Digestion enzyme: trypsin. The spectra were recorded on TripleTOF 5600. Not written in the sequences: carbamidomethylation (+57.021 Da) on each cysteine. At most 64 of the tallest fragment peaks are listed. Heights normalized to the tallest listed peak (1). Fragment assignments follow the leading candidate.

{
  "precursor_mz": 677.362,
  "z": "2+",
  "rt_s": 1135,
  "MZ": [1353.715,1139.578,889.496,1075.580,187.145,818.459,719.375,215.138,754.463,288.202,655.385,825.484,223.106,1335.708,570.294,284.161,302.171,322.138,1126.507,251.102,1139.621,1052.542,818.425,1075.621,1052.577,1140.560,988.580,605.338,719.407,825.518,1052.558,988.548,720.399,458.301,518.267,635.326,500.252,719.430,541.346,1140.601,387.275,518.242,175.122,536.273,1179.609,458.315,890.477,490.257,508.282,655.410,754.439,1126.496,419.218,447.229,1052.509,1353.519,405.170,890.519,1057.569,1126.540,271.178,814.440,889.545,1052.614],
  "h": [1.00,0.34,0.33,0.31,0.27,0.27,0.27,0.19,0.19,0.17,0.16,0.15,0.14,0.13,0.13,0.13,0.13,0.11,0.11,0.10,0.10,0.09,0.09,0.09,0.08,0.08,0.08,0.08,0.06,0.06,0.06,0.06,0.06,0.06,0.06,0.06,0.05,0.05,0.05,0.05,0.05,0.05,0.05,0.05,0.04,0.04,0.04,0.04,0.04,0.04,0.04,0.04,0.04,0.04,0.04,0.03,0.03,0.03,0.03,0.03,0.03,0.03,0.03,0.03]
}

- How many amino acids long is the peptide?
  It has 12 residues.

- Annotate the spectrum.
  y1 +R 175.12, y2 +L 288.20, y3 +V 387.28, y4 +A 458.32, y5 +M(ox) 605.34, y6 +N 719.38, y7 +V 818.46, y8 +A 889.50, y9 +Y 1052.56, y10 +S 1139.58, y10^2+ 570.29, b2 +TL 215.14, b3 +S 302.17, b5 +YA 536.27, b6 +V 635.33, b11 1179.61, y2-NH3 271.18, y5-CH4SO 541.35, y6-CH4SO 655.39, y7-CH4SO 754.46, y8-CH4SO 825.48, y9-CH4SO 988.55, y10-CH4SO 1075.58, b3-H2O 284.16, b4-H2O 447.23, b5-H2O 518.27, a2 187.15, a5 508.28, parent 1353.72, internal-SY-CO 223.11, internal-SY 251.10, internal-SYA 322.14

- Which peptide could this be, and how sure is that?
  * TLSYAVNM(ox)AVLR 0.99

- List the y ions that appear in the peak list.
  y1, y2, y3, y4, y5, y6, y7, y8, y9 and y10.

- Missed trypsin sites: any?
  There are none.

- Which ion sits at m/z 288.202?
  m/z 288.202 is labelled y2, which refers to the last 2 residues (LR), charge 1+.

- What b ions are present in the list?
  b2, b3, b5, b6 and b11.